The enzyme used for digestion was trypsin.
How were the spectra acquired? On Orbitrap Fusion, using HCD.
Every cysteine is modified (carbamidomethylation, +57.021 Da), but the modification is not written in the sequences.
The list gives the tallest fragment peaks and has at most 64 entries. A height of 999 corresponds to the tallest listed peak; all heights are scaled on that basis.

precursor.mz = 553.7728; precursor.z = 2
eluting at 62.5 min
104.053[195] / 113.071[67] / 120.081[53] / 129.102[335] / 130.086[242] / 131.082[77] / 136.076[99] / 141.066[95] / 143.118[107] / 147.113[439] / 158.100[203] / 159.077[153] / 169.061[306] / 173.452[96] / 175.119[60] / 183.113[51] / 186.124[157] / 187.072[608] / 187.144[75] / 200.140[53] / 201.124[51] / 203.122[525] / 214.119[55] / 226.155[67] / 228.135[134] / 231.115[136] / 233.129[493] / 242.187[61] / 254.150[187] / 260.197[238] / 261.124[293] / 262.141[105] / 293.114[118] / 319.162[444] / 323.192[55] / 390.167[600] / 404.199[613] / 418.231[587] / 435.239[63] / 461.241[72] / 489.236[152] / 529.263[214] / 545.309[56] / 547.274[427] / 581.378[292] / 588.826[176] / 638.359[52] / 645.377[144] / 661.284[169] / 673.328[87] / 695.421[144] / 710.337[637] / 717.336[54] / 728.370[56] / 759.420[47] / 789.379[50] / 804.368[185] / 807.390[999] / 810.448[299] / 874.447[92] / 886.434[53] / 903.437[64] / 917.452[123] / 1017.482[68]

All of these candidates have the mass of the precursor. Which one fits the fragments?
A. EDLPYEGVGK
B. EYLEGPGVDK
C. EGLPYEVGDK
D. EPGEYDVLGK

C

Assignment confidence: 99%
Annotation: 807.390 y(7) | 710.337 y(6) | 404.199 y(7)^2 | 187.072 b(2) | 390.167 internal PYE | 418.231 y(4) | 233.129 internal PY-CO | 319.162 y(3) | 147.113 y(1) | 547.274 y(5) | 129.102 y(1)-H2O | 169.061 b(2)-H2O | 261.124 internal PY | 130.086 y(1)-NH3 | 529.263 y(5)-H2O | 661.284 internal PYEVGD | 159.077 a(2) | 489.236 internal PYEV | 293.114 internal YE | 262.141 y(2) | 136.076 immonium Y | 789.379 y(7)-H2O